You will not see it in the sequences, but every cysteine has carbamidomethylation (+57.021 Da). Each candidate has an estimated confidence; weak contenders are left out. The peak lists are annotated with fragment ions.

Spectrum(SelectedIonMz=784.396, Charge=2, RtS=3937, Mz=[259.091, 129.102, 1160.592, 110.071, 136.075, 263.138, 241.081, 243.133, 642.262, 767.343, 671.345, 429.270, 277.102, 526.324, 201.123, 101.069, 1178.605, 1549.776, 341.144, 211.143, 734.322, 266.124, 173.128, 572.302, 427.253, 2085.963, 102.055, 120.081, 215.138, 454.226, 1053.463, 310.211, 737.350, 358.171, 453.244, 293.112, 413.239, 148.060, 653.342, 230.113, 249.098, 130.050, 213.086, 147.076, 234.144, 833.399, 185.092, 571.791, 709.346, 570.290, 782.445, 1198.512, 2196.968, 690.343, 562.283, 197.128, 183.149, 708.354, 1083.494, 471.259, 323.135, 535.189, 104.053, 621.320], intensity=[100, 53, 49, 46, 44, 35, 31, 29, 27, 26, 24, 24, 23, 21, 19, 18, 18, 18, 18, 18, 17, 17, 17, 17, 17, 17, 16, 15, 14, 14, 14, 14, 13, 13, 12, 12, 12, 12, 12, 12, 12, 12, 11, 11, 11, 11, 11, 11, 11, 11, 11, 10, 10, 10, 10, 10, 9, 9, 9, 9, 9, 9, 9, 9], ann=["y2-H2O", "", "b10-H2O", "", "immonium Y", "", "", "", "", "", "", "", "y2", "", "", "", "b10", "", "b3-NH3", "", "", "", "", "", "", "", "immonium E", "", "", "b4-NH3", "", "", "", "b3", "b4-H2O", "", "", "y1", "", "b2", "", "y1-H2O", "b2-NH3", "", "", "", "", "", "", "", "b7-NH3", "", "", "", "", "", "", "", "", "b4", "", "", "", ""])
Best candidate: QTQIKSLYESIEE (almost certain)
Chemical formula: C68H110N16O26; Theoretical neutral mass: 1566.7777 Da; Explained intensity: 32%; Source protein: Long-chain-fatty-acid--CoA ligase 5 (Acsl5, Q8JZR0); Position in protein: 671-683; Protein's organism: Mus musculus; Neutral mass: 1566.777 Da; Residues the ladder does not order: Q1-T2, K5-S10
Probably co-isolated: HQGVMVGMGQKDSYVGDEAQSK (3+, m/z 784.36): y2 234.14, b2 266.12, y5 562.28, b7 709.35, y8 833.40, y10 1083.49, y11 1198.51, y20 2085.96

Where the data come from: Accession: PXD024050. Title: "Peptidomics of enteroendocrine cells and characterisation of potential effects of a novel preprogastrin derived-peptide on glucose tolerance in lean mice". Sample: Mus musculus. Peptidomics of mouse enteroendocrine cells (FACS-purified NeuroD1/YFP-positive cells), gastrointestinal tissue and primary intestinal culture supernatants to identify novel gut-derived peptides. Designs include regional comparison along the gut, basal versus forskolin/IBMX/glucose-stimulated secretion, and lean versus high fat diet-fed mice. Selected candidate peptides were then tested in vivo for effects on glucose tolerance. Enzyme field: none; sample not digested. Spectra from Q Exactive.